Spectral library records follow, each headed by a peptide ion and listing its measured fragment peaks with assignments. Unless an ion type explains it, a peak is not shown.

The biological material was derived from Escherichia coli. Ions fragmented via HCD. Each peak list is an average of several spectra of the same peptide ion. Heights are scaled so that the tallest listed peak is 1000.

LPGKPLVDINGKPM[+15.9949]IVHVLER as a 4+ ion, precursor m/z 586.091
[175.120,1000] [y1]
[183.150,622] [a2]
[211.145,550] [b2]
[396.266,152] [b4]
[417.246,167] [y3]
[425.243,263] [PLVD internal]
[523.313,322] [y9-CH4SO^2]
[555.314,820] [y9^2]
[557.825,398] [y20^4]
[558.073,525] [y20^4 13C]
[610.338,207] [y10-H2O^2]
[619.349,319] [y10^2]
[642.352,823] [b18^3]
[653.370,513] [y5]
[704.887,243] [y12^2]
[743.416,284] [y20^3]
[743.760,272] [y20^3 13C]
[752.437,224] [y6]
[818.951,423] [y14^2]
[868.483,360] [y15^2]
[973.542,564] [y17^2]
[1045.620,475] [y9-CH4SO]
[1109.619,486] [y9]
Certainty: 99%

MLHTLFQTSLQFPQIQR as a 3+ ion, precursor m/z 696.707
[101.072,177] [Q immonium]
[110.072,148] [H immonium]
[120.081,536] [F immonium]
[175.119,247] [y1]
[187.145,634] [TL-CO internal]
[201.124,72] [SL internal]
[215.140,292] [TL internal]
[217.134,128] [a2]
[226.119,118] [PQ internal]
[245.129,106] [b2]
[303.178,61] [y2]
[321.191,229] [y5^2]
[382.191,85] [b3]
[416.262,71] [y3]
[483.240,73] [b4]
[521.264,65] [b9-H2O^2]
[544.321,89] [y4]
[578.312,104] [b5-H2O]
[596.325,123] [b5]
[641.374,1000] [y5]
[743.393,136] [b6]
[788.443,446] [y6]
[871.451,112] [b7]
[899.478,100] [y7-NH3]
[916.502,351] [y7]
[954.492,94] [b8-H2O]
[1029.589,164] [y8]
[1030.597,177] [y8 13C]
[1041.520,96] [b9-H2O]
Certainty: 99%

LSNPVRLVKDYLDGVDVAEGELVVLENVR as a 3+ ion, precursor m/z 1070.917
[244.131,73] [KD internal]
[274.189,37] [y2]
[279.100,46] [DY internal]
[297.158,51] [b3-H2O]
[315.169,50] [b3]
[388.233,135] [y3]
[517.277,189] [y4]
[520.280,59] [KDYL internal]
[561.839,50] [b10^2]
[630.362,334] [y5]
[643.367,54] [b11^2]
[667.393,92] [b6]
[699.912,50] [b12^2]
[729.431,513] [y6]
[757.431,262] [b13^2]
[780.478,77] [b7]
[785.939,57] [b14^2]
[828.501,453] [y7]
[835.474,131] [b15^2]
[851.552,70] [a8]
[879.549,545] [b8]
[883.979,62] [b16-H2O^2]
[892.987,539] [b16^2]
[941.588,345] [y8]
[978.038,90] [b18^2]
[1007.648,132] [b9]
[1042.563,153] [b19^2]
[1064.922,68] [prec-H2O^3]
[1122.671,190] [b10]
[1127.650,894] [y10]
[1135.599,142] [b21^2]
[1192.141,104] [b22^2]
[1241.663,83] [b23^2]
[1256.695,711] [y11]
[1285.729,84] [b11]
[1327.733,1000] [y12]
[1398.817,93] [b12]
[1426.801,329] [y13]
[1513.850,142] [b13]
[1541.832,568] [y14]
[1640.890,68] [y15]
[1669.927,59] [b15]
[1697.920,216] [y16]
[1812.954,125] [y17]
Certainty: 99%

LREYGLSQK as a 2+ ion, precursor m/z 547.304
[84.045,173] [E-H2O immonium]
[84.082,533] [K-NH3 immonium]
[86.097,453] [L/I immonium]
[101.072,257] [Q immonium]
[101.108,56] [K immonium]
[102.056,64] [E immonium]
[112.087,40] [R-NH3 immonium]
[129.103,1000] [y1-H2O]
[130.087,332] [y1-NH3]
[136.076,86] [Y immonium]
[147.113,517] [y1]
[201.124,31] [LS internal]
[216.099,91] [SQ internal]
[253.167,91] [b2-NH3]
[257.161,103] [y2-H2O]
[258.145,222] [y2-NH3]
[270.193,47] [b2]
[275.172,64] [y2]
[345.178,37] [y3-NH3]
[362.204,130] [y3]
[399.237,42] [b3]
[410.225,54] [b7^2]
[538.300,108] [prec-H2O^2]
[538.794,274] [prec-NH3^2]
[562.300,38] [b4]
[619.321,171] [b5]
[704.411,197] [a6]
[732.405,344] [b6]
[791.443,102] [a7]
[801.427,160] [b7-H2O]
[819.438,260] [b7]
[824.416,42] [y7]
[919.501,125] [a8]
[947.498,199] [b8]
Certainty: 99%

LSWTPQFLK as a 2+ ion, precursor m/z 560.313
[120.081,531] [F immonium]
[129.102,177] [y1-H2O]
[130.087,100] [y1-NH3]
[147.113,264] [y1]
[159.092,982] [W immonium]
[173.129,320] [a2]
[201.124,279] [b2]
[260.197,102] [y2]
[407.265,237] [y3]
[632.379,1000] [y5]
[733.428,319] [y6]
[919.511,94] [y7]
[1006.533,147] [y8]
Certainty: 99%